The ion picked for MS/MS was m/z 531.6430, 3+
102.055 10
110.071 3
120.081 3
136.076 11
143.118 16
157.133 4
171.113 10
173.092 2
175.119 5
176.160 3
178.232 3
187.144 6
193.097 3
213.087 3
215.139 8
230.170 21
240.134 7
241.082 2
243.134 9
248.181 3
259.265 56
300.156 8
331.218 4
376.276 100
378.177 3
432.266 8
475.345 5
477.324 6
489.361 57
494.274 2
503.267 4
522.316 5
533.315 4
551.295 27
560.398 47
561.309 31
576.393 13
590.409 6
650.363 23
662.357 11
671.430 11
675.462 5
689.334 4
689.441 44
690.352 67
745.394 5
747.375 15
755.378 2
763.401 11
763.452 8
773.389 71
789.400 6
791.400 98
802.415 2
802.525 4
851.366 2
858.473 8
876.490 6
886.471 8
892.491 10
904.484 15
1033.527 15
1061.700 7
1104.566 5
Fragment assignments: {"y1": 376.276, "b5": 791.400, "b5-H2O": 773.389, "b4": 690.352, "y2": 489.361, "y3": 560.398, "y4": 689.441, "b3": 561.309, "intact tag": 230.170, "b6": 904.484, "b7": 1033.527, "y4-H2O": 671.430, "a5": 763.401, "a4": 662.357, "Imm-E": 102.055, "int. IE": 243.134, "b2": 432.266, "int. TI": 215.139, "b6-H2O": 886.471, "int. TI-CO": 187.144, "a6": 876.490, "b8": 1104.566, "a3": 533.315, "b1": 331.218, "y5": 802.525}
Top hit: (tmt)-TTEETIEAIK(tmt) (confidence 0.99)
Modifications: a TMT 6/10/11-plex tag on the N-terminus and a TMT 6/10/11-plex tag on K10
Monoisotopic mass: 1591.9074 Da
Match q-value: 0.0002
Residues the ladder does not order: none

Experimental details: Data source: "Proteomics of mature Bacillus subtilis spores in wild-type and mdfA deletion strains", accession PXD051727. Organism(s): Bacillus subtilis PY79. Conditions of this sample: strain: PY79; material: mature spores; extract: high pH reversed-phase peptide fraction; fraction: 2. Peptides were generated by digestion with trypsin. The data come from Orbitrap Fusion.